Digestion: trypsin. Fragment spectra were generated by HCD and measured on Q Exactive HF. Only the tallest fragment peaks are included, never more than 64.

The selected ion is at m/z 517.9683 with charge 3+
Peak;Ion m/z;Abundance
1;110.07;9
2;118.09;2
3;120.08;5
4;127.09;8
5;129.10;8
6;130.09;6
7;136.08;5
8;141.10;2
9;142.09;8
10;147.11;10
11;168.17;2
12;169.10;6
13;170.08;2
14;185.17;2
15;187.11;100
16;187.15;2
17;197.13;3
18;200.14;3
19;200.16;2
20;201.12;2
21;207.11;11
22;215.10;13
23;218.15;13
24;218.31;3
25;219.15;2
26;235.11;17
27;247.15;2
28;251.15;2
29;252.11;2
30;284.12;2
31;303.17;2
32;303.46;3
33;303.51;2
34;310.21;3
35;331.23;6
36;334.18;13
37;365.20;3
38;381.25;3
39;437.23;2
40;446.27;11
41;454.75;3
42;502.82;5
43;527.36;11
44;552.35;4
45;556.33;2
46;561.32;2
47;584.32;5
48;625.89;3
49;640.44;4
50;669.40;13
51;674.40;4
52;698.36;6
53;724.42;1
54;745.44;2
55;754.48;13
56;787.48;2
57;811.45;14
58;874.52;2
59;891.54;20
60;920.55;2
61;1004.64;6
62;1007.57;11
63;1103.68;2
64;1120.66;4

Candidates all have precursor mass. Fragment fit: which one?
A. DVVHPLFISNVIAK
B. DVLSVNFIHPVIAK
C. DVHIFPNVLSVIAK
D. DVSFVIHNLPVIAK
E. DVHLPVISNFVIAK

D; DVSFVIHNLPVIAK. b and y ion matches: 8 for A, 6 for B, 5 for C, 14 for D and 7 for E.

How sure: near certain
Assignments:
ion	m/z
y(1)	147.11
y(2)	218.15
y(3)	331.23
y(5)	527.36
y(6)	640.44
y(7)	754.48
y(8)	891.54
y(8)++	446.27
y(9)	1004.64
y(9)++	502.82
y(10)++	552.35
y(11)++	625.89
y(12)++	669.40
b(2)	215.10
y(1)-H2O	129.10
y(1)-NH3	130.09
y(2)-H2O	200.14
y(2)-NH3	201.12
y(8)-NH3	874.52
b(3)-H2O	284.12
a(2)	187.11
int. PV	197.13
int. SF-CO	207.11
int. FV-CO	219.15
int. SF	235.11
int. FV	247.15
int. IH	251.15
int. HN	252.11
int. LPV	310.21
int. VSF	334.18
int. IHN	365.20
int. PVIA	381.25
imm H	110.07
imm F	120.08